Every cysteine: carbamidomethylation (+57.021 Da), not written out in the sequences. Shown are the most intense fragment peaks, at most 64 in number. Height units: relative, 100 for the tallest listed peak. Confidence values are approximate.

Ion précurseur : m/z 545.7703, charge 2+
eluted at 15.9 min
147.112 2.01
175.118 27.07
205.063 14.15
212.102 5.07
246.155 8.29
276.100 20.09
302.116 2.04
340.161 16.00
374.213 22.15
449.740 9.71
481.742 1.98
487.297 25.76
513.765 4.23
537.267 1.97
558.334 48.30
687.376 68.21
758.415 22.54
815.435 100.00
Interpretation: GSMGAEAIQAR
How sure: 0.80
Competing matches: GAM[Oxidation]GAEAIQAR, 0.10
The evidence is split between these peptides.
Neutral mass: 1089.526 Da
Peaks accounted for (first sequence): 175.118 y1, 246.155 y2, 276.100 b3, 374.213 y3, 487.297 y4, 558.334 y5, 687.376 y6, 758.415 y7, 815.435 y8

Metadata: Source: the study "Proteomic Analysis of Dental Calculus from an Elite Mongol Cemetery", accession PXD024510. Recorded for this sample: organism: Homo sapiens; material: dental calculus (archaeological); extract: SP3 protein extraction, trypsin digest. The protease used was trypsin. Instrument = Q Exactive.